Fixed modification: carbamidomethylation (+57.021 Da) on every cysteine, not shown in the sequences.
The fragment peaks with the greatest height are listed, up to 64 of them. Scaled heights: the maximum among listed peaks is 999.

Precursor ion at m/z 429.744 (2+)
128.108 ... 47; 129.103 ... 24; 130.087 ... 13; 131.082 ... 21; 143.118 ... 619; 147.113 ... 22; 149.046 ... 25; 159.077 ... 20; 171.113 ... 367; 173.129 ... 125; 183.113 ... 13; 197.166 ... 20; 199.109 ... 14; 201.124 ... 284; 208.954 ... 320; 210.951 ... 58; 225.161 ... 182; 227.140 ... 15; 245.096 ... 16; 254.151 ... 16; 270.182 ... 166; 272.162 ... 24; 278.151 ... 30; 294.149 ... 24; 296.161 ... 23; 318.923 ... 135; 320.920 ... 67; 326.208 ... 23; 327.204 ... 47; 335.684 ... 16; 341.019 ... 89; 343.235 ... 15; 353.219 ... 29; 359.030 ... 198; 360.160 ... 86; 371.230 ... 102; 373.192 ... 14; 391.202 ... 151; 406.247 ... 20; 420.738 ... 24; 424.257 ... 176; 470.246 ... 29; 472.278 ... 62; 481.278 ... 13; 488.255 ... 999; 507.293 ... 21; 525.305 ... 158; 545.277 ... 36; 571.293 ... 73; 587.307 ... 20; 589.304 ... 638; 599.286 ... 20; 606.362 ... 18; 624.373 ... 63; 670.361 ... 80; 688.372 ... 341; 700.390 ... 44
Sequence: GLVTPPM[Oxidation]K
ID confidence: near certain, 99%
Theoretical neutral mass: 857.4681 Da
Backbone bonds with an ion: 6 of 7
Protein match: Steroid receptor-associated and regulated protein (SRARP, Q8NEQ6)
Species: Homo sapiens
Measured neutral mass: 857.473 Da
Order not fixed by the main ion series: G1-L2
Peaks accounted for:
y4: 488.255
y5: 589.304
a2: 143.118
b2: 171.113
y6: 688.372
internal-VT: 201.124
y4-CH4SO: 424.257
b3: 270.182
y5-CH4SO: 525.305
y3: 391.202
internal-VT-CO: 173.129
b4: 371.230
y6-H2O: 670.361
y5-H2O: 571.293
y6-CH4SO: 624.373
y3-CH4SO: 327.204
internal-TPP-H2O: 278.151
y4-H2O: 470.246
b4-H2O: 353.219
y2: 294.149
precursor-H2O++: 420.738
y1-H2O: 129.103
internal-TPP: 296.161
y1: 147.113
internal-PM[Oxidation]: 245.096
y6-H2O++: 335.684
a4: 343.235
internal-TP: 199.109
y3-H2O: 373.192
y1-NH3: 130.087
internal-VT-H2O: 183.113

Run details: The sample is from Homo sapiens. Digestion protease: trypsin. Spectra were acquired by HCD fragmentation.